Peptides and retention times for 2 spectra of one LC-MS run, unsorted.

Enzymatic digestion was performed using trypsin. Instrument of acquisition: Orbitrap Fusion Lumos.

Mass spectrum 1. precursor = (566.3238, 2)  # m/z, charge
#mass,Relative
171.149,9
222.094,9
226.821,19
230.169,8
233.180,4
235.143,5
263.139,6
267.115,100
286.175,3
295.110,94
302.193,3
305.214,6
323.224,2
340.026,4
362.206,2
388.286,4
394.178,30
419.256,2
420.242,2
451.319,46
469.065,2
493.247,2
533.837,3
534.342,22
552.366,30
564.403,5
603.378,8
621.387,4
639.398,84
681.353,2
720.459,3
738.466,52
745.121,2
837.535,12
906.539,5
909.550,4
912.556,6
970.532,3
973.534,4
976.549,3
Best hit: MYVVSTK[TMTpro], 99%
Fragment annotation: int YV-CO 235.143, int YV 263.139, a2+ 267.115, int VVS 286.175, b2+ 295.110, whole tag 305.214, int YVV 362.206, b3+ 394.178, y1+ 451.319, b4+ 493.247, y2+ 552.366, y3-H2O+ 621.387, y3+ 639.398, y4-H2O+ 720.459, y4+ 738.466, y5+ 837.535
RT (min): 46.7

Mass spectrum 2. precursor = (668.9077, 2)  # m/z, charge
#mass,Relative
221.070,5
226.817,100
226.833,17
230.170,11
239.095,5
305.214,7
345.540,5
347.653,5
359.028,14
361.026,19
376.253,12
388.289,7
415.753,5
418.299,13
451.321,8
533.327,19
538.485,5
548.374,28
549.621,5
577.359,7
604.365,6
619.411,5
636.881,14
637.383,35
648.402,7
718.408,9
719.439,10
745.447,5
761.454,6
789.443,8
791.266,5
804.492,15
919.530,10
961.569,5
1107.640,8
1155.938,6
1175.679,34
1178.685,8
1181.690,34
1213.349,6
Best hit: [TMTpro]-LN[Deamidated]ANAPK[TMTpro], 99%
Fragment annotation: whole tag 305.214, b1+ 418.299, y1+ 451.321, b2+ 533.327, y2+ 548.374, b3+ 604.365, y3+ 619.411, b4+ 718.408, a5+ 761.454, b5+ 789.443, y5+ 804.492
RT (min): 47.9